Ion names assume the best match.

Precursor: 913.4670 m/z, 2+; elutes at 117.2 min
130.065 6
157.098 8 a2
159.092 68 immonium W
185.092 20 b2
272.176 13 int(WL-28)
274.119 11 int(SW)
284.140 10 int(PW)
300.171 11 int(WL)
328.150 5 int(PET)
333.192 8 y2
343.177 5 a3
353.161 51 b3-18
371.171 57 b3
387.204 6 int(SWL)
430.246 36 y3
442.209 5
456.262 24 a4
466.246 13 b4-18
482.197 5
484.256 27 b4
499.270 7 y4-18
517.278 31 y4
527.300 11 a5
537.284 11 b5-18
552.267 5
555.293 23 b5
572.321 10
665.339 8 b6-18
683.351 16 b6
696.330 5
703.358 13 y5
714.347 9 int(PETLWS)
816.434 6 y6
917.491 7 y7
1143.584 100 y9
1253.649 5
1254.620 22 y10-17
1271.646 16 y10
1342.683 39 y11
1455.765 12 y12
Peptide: PSWLAQPETLWSPWK [high, 99%]
Mods: none | Calculated mass: 1824.9199 Da | Matched intensity: 95% | Residues whose order the peaks leave open: P1-S2, P7-E8, W14-K15

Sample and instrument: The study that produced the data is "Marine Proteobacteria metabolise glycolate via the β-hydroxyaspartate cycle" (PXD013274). The sample derives from Paracoccus denitrificans PD1222. Experimental condition: strain: PD1222; material: cells; time: mid-exponential phase; extract: SDS lysate, tryptic peptides (SP3). Protease: trypsin. Instrument of acquisition: Q Exactive.